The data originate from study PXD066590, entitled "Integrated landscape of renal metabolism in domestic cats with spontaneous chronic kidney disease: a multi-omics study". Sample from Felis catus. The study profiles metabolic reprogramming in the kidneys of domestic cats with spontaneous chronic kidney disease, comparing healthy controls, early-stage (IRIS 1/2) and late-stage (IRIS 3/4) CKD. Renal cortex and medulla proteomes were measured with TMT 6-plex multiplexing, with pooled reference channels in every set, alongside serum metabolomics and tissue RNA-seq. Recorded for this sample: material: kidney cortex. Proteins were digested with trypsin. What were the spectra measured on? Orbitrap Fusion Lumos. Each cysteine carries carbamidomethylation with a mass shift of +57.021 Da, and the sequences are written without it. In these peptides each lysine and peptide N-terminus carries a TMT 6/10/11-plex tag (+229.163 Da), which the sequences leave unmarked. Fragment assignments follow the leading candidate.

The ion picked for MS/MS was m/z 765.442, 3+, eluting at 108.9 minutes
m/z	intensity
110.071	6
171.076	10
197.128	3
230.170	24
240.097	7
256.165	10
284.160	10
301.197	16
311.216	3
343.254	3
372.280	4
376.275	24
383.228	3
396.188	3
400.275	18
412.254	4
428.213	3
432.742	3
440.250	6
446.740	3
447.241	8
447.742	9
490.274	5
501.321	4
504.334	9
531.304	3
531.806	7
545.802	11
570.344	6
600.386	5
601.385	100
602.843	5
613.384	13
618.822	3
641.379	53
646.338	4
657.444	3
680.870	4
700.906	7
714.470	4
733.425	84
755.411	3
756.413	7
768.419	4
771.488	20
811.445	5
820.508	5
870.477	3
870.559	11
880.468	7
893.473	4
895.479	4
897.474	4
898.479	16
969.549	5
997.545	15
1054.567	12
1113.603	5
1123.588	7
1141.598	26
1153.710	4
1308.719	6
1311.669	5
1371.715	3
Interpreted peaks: 376.275 y1+ +K; 504.334 y2+ +Q; 601.385 y3+ +P; 301.197 y3++; 714.470 y4+ +I; 771.488 y5+ +G; 870.559 y6+ +V; 1153.710 y9+ +P[+15.9949]GI; 400.275 b2+ +GL; 570.344 b4+ +P[+15.9949]G; 641.379 b5+ +A; 811.445 b7+ +P[+15.9949]G; 898.479 b8+ +S; 997.545 b9+ +V; 1054.567 b10+ +G; 1141.598 b11+ +S; 1311.669 b13+ +P[+15.9949]G; 733.425 y13-H2O++; 880.468 b8-H2O+; 1123.588 b11-H2O+; 372.280 a2+; 613.384 a5+; 969.549 a9+; 1113.603 a11+; 171.076 internal P[+15.9949]G; 284.160 internal LP[+15.9949]G; 383.228 internal P[+15.9949]GIV; 440.250 internal P[+15.9949]GIVG; 230.170 whole tag
Interpretation: GLP[+15.9949]GAP[+15.9949]GSVGSP[+15.9949]GIVGIPQK
Match confidence: 75%
Other possibilities: something else - 25%
Neutral mass: 2293.304 Da